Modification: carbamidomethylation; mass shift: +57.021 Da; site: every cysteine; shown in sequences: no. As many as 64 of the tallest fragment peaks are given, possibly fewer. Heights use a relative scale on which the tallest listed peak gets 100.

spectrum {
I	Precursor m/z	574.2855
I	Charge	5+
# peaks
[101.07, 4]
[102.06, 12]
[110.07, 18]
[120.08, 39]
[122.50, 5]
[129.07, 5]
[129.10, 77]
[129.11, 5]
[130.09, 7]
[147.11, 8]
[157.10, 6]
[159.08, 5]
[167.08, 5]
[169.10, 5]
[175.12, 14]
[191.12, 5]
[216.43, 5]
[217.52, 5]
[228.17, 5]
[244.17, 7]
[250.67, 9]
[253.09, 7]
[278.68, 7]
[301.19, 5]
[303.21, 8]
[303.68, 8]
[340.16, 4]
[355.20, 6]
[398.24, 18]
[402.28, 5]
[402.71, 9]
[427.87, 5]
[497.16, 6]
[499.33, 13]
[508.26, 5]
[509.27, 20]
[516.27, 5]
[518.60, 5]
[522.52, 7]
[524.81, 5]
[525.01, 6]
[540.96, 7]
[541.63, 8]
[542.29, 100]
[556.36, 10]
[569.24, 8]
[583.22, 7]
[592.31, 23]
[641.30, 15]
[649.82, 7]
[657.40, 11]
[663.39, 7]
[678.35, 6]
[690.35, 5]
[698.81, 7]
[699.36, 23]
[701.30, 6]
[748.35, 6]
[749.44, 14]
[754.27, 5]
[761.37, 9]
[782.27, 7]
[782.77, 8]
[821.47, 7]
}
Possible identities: no reliable match
Observed mass: 2866.391 Da

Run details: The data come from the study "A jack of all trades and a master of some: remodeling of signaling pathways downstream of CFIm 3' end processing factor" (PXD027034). Organism(s): Homo sapiens. Recorded for this sample: material: cultured cells (cell line). The mass spectrometer used for acquisition was Q Exactive HF.